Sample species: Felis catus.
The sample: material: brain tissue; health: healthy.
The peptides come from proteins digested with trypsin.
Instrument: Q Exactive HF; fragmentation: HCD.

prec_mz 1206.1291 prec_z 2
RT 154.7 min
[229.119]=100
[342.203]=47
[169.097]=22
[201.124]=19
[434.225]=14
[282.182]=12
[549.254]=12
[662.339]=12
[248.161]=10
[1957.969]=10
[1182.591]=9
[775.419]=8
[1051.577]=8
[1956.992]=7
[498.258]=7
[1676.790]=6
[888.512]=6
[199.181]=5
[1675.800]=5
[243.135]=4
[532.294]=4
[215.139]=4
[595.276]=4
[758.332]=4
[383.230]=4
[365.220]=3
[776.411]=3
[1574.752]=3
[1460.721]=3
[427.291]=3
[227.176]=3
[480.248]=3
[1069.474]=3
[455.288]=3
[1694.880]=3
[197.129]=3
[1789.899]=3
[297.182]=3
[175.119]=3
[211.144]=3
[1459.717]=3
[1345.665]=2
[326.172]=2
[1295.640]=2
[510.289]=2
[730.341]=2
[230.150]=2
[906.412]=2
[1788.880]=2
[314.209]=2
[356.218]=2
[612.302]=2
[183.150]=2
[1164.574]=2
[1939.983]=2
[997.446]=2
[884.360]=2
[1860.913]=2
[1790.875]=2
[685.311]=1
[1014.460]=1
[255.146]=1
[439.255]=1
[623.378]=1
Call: VELLPALTDNYMYLIIDGETK [almost certain]
Mods: none | Precursor error: +3.9 ppm | Protein match: Hydroxyacylglutathione hydrolase, mitochondrial (IGFALS, A0ABI7WDT4) | Species: Felis catus | Neutral mass: 2410.244 Da
Peak assignments:
- internal-PA, 169.097
- internal-LP-CO, 183.150
- internal-LT-H2O, 197.129
- internal-LL-CO, 199.181
- a2, 201.124
- internal-LP, 211.144
- internal-LT, 215.139
- internal-LL, 227.176
- b2, 229.119
- y2-H2O, 230.150
- internal-EL, 243.135
- y2, 248.161
- internal-LPA, 282.182
- a3, 314.209
- b3, 342.203
- internal-ELL, 356.218
- internal-PALT, 383.230
- a4, 427.291
- y4, 434.225
- b4, 455.288
- internal-PALTD, 498.258
- y5, 549.254
- internal-PALTDN, 612.302
- b6, 623.378
- y6, 662.339
- y7, 775.419
- y8, 888.512
- y9, 1051.577
- y11, 1345.665
- y12, 1459.717
- y12 13C, 1460.721
- y13, 1574.752
- y14, 1675.800
- y14 13C, 1676.790
- y15, 1788.880
- y17, 1956.992